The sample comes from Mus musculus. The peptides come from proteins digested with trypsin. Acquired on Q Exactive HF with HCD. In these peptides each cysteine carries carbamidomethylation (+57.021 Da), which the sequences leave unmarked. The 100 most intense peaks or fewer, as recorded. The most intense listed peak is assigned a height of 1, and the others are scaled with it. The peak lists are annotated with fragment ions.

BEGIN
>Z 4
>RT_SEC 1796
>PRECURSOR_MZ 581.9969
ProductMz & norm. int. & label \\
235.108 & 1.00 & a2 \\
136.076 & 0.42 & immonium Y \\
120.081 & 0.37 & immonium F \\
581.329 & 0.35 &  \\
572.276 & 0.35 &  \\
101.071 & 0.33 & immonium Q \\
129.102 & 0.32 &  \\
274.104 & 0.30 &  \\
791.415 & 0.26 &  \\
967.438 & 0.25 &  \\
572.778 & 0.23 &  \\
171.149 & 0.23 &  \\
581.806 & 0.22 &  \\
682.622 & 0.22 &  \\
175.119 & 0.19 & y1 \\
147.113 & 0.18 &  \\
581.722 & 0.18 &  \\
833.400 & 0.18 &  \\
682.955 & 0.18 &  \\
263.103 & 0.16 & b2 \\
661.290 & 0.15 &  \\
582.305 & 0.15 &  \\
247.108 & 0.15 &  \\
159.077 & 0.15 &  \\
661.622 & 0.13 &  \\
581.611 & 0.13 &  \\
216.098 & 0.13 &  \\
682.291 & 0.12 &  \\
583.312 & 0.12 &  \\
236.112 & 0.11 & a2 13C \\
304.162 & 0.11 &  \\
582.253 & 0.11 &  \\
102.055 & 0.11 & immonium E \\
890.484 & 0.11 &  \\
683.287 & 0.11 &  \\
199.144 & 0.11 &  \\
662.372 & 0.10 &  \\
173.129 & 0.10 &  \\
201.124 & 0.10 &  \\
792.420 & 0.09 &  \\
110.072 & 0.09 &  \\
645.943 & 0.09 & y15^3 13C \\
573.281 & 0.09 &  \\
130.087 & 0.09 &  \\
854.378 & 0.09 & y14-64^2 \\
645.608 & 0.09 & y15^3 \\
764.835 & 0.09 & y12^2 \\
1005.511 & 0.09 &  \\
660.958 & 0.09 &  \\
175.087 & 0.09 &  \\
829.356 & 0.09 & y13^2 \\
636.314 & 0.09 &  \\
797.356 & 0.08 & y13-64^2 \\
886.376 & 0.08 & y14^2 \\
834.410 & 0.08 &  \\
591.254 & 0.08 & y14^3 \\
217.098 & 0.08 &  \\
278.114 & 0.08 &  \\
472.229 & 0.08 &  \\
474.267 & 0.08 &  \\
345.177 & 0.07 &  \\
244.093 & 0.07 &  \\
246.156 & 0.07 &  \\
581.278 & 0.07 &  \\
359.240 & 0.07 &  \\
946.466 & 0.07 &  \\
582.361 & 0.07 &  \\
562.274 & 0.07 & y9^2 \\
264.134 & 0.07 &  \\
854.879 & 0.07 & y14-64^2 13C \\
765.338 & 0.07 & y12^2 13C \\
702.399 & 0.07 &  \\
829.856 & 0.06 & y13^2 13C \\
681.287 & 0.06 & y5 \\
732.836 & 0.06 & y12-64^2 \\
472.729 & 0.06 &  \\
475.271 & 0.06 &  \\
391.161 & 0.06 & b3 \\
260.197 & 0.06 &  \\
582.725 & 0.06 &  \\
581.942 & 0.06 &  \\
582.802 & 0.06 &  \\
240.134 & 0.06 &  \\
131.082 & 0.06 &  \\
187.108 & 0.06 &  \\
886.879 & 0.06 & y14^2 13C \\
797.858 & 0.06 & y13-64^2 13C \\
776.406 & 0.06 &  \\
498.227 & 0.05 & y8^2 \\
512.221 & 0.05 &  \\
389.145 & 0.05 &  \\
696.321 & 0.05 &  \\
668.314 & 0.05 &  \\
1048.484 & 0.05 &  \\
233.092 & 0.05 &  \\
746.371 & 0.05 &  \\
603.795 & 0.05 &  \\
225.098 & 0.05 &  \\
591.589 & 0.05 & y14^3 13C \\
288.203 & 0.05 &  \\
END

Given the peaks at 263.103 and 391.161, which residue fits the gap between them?
The observed gap, 128.058, agrees with the residue mass of glutamine (Q), 128.059.

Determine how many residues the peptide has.
Residues: 18.

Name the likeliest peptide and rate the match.
DFQYNEEEM[Oxidation]KADKEEM[Oxidation]TR
Certainty: almost certain
Competing matches: none in contention

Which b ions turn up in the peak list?
b2 and b3.

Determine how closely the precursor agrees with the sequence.
m/z calculated: 581.9966. Resulting error: +0.5 ppm.

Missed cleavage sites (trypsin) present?
Yes: after K10 and K13 (2 in all).

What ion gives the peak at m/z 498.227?
The signal at m/z 498.227 is annotated y8^2: the last 8 residues (ADKEEMTR), charge 2+.